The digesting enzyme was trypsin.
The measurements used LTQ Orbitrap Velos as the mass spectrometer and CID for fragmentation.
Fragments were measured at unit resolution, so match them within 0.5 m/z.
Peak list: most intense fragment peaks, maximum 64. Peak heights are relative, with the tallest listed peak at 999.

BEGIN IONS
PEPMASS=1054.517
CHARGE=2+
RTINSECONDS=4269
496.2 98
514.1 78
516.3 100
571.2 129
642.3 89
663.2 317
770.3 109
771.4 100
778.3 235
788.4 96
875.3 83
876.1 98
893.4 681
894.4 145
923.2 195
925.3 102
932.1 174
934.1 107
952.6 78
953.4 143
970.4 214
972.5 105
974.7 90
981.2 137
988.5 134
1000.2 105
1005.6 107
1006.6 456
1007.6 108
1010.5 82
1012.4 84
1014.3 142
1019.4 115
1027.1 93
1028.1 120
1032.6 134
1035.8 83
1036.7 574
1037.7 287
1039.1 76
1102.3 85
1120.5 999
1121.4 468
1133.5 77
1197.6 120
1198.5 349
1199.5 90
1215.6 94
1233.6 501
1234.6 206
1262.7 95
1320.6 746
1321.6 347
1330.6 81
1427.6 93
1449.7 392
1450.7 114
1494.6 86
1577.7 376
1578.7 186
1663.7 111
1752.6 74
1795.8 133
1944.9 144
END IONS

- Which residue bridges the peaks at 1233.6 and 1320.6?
  Peak-to-peak difference 87.0; matches serine (S), residue mass 87.0.

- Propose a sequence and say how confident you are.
  QLASMGAESLNIDDFAQAVK (prob. 99%)

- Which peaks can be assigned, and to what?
  y10 (1120.5) | y12 (1320.6) | y8 (893.4) | y11 (1233.6) | y10 isotope (1121.4) | y9 (1006.6) | y13 (1449.7) | y15 (1577.7) | b12-17 (1198.5) | y12 isotope (1321.6) | y6 (663.2) | y7 (778.3) | b10-18 (970.4) | y11 isotope (1234.6) | y15 isotope (1578.7) | y8 isotope (894.4) | b19-17 (1944.9) | b10 (988.5) | y17 (1795.8) | b6-17 (571.2) | y13 isotope (1450.7) | b16 (1663.7) | b8-18 (770.3) | y9 isotope (1007.6) | y18^2+ (934.1) | y5 (516.3) | b8 (788.4) | b12 (1215.6) | b14-18 (1427.6) | b12-17 isotope (1199.5) | b7-17 (642.3) | b9 (875.3) | b13 (1330.6) | b5-17 (514.1)

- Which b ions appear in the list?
  b8, b9, b10, b12, b13 and b16.